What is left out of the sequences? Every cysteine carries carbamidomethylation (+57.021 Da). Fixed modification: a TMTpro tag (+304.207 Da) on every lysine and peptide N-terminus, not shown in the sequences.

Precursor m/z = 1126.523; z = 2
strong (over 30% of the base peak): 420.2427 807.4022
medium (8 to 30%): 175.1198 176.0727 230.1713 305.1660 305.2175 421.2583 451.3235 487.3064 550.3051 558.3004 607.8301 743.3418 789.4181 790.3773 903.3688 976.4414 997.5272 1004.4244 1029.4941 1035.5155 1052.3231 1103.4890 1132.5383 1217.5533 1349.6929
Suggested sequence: DCYCTVNLDQEEVFR
Chance of being right: 99%
Modified residues: only the fixed ones; Elemental formula: C89[13C]7H147N23[15N]2O33S2; Calculated monoisotopic mass: 2251.0210 Da; Intensity explained: 70%; Backbone bonds with an ion: 10 of 14; Observed mass: 2251.031 Da
Annotation:
y1	175.12
y2-NH3	305.17
whole tag	305.22
b1	420.24
y3	421.26
y4	550.31
b3	743.34
y6-NH3	790.38
y6	807.40
b4	903.37
b5	1004.42
y8	1035.52
b6	1103.49
y9-NH3	1132.54
y11	1349.69

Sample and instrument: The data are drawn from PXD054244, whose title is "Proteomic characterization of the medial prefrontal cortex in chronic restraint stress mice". The material is from Mus musculus. The sample: material: medial prefrontal cortex. The peptides come from proteins digested with trypsin. MS/MS acquired on Orbitrap Fusion Lumos.